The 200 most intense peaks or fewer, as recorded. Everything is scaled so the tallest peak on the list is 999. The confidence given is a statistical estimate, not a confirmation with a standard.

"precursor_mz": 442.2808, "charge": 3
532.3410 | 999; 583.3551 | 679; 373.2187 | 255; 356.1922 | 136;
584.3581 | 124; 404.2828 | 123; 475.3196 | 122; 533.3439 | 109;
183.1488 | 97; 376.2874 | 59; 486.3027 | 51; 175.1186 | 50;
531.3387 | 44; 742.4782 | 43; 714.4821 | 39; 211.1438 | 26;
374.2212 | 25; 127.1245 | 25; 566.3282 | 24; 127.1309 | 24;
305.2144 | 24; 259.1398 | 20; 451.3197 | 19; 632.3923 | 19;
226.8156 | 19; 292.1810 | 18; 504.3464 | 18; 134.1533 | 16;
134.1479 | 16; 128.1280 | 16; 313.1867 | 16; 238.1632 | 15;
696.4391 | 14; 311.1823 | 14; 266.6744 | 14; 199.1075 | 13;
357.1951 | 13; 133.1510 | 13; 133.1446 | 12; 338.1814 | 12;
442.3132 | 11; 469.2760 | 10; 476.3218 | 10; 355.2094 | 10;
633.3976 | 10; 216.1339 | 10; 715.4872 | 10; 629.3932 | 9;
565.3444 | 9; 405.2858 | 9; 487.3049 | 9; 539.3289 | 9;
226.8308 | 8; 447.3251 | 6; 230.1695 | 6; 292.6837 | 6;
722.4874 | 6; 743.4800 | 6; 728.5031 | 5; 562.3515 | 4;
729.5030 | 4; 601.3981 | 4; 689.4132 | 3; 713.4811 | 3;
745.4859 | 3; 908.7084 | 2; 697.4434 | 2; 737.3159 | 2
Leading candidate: [TMTpro]-VAGPIPLPTR 99%
PTMs: a TMTpro tag on the N-terminus; Precursor error: +0.5 ppm; Taxon: Bdellovibrio bacteriovorus; Precursor neutral mass: 1323.821 Da
What each peak is: tag reporter 127.1245 | tag reporter 127.1309 | tag reporter 128.1280 | tag reporter 133.1446 | tag reporter 133.1510 | tag reporter 134.1479 | tag reporter 134.1533 | y1 175.1186 | int PI-CO 183.1488 | int PT 199.1075 | int PI 211.1438 | y2-NH3 259.1398 | y5 2+ 292.1810 | y5 2+ isotope 292.6837 | cleaved tag 305.2144 | y3-H2O 355.2094 | y3-NH3 356.1922 | y3-NH3 isotope 357.1951 | y3 373.2187 | y3 isotope 374.2212 | a1 376.2874 | b1 404.2828 | b1 isotope 405.2858 | a2 447.3251 | y4-NH3 469.2760 | b2 475.3196 | b2 isotope 476.3218 | y4 486.3027 | y4 isotope 487.3049 | a3 504.3464 | b3 532.3410 | b3 isotope 533.3439 | y5-H2O 565.3444 | y5-NH3 566.3282 | y5 583.3551 | y5 isotope 584.3581 | a4 601.3981 | b4 629.3932 | y6 696.4391 | y6 isotope 697.4434 | a5 714.4821 | a5 isotope 715.4872 | b5 742.4782 | b5 isotope 743.4800

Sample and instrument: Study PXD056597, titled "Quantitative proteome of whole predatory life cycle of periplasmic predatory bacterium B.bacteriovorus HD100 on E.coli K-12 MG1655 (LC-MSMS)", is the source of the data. Species: Bdellovibrio bacteriovorus HD100. Recorded for this sample: strain: HD100 and K-12 MG1655; material: cell pellet; genotype: wild type; medium: Ca/HEPES buffer. Protease: trypsin. Note that the instrument was Orbitrap Fusion Lumos.